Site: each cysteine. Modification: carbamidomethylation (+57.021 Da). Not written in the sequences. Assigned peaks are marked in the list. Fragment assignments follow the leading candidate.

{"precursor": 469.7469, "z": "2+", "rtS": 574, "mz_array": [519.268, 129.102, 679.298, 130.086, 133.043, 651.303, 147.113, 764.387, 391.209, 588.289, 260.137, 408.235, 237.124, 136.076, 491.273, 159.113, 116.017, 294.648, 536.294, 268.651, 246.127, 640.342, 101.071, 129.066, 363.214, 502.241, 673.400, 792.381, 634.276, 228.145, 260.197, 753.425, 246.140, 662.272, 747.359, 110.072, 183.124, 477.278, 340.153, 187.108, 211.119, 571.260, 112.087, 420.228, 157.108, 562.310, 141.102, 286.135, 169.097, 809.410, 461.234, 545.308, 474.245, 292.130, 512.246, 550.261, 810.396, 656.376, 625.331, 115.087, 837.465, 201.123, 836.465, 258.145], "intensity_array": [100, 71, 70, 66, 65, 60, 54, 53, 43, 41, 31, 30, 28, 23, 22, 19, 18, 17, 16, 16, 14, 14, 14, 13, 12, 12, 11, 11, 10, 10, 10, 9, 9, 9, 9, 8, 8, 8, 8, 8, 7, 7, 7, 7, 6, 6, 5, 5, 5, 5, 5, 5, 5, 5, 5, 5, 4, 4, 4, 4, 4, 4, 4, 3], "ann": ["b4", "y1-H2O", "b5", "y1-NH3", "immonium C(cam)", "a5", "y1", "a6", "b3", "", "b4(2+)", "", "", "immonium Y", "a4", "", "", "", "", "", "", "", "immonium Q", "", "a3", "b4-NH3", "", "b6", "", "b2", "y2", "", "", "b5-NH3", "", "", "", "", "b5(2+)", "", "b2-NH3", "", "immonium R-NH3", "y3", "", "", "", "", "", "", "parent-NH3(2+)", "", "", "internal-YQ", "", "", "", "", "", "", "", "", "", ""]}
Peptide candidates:
1. RAYQCIK	0.99
Chemical formula: C40H67N13O11S
Precursor mass error: -1.2 ppm
Cleavages seen: 5 of 6
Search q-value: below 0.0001

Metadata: Organism of origin: Mus musculus. Experimental condition: fraction: SAX fraction pH 11. The protease used was trypsin. The experiment used HCD for fragmentation.